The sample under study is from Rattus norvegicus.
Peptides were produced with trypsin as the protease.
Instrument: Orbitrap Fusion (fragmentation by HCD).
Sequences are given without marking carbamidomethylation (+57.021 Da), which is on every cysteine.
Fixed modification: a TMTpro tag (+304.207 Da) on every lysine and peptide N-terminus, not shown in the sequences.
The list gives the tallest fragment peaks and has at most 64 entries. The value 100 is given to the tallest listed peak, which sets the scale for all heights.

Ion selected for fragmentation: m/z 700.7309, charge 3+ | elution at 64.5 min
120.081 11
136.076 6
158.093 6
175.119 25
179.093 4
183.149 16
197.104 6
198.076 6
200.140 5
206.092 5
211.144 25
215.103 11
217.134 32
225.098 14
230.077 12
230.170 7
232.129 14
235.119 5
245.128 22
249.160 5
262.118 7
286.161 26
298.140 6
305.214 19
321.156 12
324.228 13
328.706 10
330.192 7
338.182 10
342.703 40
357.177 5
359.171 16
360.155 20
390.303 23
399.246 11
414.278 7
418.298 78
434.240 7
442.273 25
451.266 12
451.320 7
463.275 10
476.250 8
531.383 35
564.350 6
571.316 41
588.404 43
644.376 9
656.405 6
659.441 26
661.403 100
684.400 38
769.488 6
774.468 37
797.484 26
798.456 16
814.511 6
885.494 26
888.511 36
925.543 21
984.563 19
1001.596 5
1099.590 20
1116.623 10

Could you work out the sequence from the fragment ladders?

The precursor at m/z 700.7309, charge 3+, has a neutral mass of 2099.171 Da.

y ions: C-terminus first, starting mass water plus a proton (19.018):
y1 175.119: +156.101 = R
y2 338.182: +163.063 = Y
y3 451.266: +113.084 = L/I
y4 564.350: +113.084 = L/I
y5 661.403: +97.053 = P
y6 798.456: +137.053 = H
y7 885.494: +87.038 = S
y8 984.563: +99.069 = V
y9 1099.590: +115.027 = D
Subtracting the last y ion from MH+: 1000.59 = a gap that this step does not resolve

Start at 1.007 (a proton) and follow the b series from the N-terminus:
b1 418.298: +417.291 = L/I with the terminal +304.21
b2 531.383: +113.085 = L/I
b3 588.404: +57.021 = G
b4 659.441: +71.037 = A
b5 774.468: +115.027 = D
b6 888.511: +114.043 = N
b7 1001.596: +113.085 = L/I
b8 1116.623: +115.027 = D

Assigned peptide ILGADNIDVSHPIIYR, theoretical mass 2099.170 Da. The steps do not tell L from I, so the letters chosen there are not shown by the ladders.

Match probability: 99%
Peak identities: y1 = 175.119, y2 = 338.182, y3 = 451.266, y4 = 564.350, y5 = 661.403, y6 = 798.456, y7 = 885.494, y8 = 984.563, y9 = 1099.590, b1 = 418.298, b2 = 531.383, b3 = 588.404, b4 = 659.441, b5 = 774.468, b6 = 888.511, b7 = 1001.596, b8 = 1116.623, y1-NH3 = 158.093, y2-NH3 = 321.156, y3-NH3 = 434.240, y5-NH3 = 644.376, a1 = 390.303, PI-CO internal = 183.149, SH-CO internal = 197.104, PI internal = 211.144, DV internal = 215.103, SH internal = 225.098, DN internal = 230.077, HP internal = 235.119, PII internal = 324.228, LGAD internal = 357.177, Imm-Y = 136.076, cleaved tag = 305.214